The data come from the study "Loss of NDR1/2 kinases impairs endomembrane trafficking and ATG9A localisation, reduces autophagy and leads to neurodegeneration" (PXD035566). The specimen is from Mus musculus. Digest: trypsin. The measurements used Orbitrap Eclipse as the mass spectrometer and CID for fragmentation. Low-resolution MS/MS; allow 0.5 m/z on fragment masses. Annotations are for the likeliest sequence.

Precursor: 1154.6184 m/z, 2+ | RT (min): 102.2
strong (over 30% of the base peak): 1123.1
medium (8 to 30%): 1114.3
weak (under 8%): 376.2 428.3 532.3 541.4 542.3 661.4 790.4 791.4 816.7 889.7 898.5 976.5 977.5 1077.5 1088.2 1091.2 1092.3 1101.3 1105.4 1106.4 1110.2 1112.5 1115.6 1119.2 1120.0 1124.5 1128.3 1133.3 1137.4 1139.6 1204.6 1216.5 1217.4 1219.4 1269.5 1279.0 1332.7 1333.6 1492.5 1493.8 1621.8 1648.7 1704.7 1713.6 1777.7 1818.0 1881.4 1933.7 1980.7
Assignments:
532.3: y3
376.2: y1
541.4: b3
790.4: y5
791.4: y5 isotope
542.3: b3 isotope
Leading candidate: [+229.1629]-VVLM[+15.9949]QC[+57.0215]NIESVEEGVK[+229.1629]
Assignment confidence: 0.90
Modified residues: a TMT 6/10/11-plex tag on the N-terminus, oxidation on M4, carbamidomethylation on C6 and a TMT 6/10/11-plex tag on K16
Formula: C93[13C]8H172N22[15N]2O32S2
Cleavages seen: 4 of 15
Source protein: Nuclear receptor-binding protein (Nrbp1, Q99J45)
Protein positions: 444-459
Protein's organism: Mus musculus
Precursor neutral mass: 2307.222 Da